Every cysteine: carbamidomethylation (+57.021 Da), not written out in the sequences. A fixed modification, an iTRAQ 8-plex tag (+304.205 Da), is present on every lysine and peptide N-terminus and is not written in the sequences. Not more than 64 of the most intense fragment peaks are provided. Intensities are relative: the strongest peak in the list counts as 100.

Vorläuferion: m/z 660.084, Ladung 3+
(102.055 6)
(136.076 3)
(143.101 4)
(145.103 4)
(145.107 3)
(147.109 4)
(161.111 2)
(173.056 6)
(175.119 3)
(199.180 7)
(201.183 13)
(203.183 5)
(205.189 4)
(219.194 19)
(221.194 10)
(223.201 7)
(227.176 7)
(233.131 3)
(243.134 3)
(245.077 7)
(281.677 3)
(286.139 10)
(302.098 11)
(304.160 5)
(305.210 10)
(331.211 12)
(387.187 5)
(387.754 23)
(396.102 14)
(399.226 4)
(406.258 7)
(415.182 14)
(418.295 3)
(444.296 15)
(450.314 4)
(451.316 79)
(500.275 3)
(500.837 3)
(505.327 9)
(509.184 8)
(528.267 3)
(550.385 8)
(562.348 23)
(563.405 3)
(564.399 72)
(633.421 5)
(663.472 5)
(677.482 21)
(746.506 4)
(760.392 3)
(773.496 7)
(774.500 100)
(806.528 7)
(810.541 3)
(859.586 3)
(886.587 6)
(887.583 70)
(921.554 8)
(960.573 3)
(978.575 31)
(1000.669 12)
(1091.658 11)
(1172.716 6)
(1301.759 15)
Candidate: TVGVLIIGDEILK (confident)
Modified residues: only the fixed ones
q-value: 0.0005
Protein: MoaB/Mog domain-containing protein (PTTT1_LOCUS12717, A0A8J9X287)
Protein positions: 1-13
Species: Phaeodactylum tricornutum
Measured neutral mass: 1977.230 Da
Ions assigned: immonium E at 102.055; int GD at 173.056; int LI-CO at 199.180; int LI at 227.176; int EI at 243.134; int DE at 245.077; int IGD at 286.139; int GDE at 302.098; tag ion at 305.210; b1 at 406.258; int IGDE at 415.182; y1 at 451.316; b2 at 505.327; b3 at 562.348; y2 at 564.399; y3 at 677.482; a5 at 746.506; b5 at 774.500; y4 at 806.528; a6 at 859.586; b6 at 887.583; y5 at 921.554; y6 at 978.575; b7 at 1000.669; y7 at 1091.658; b9 at 1172.716; b10 at 1301.759

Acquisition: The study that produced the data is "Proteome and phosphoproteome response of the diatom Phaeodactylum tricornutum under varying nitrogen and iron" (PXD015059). The biological source of the sample is Phaeodactylum tricornutum. Recorded for this sample: material: cells. Peptides were produced with trypsin as the protease. Source instrument: LTQ Orbitrap Velos.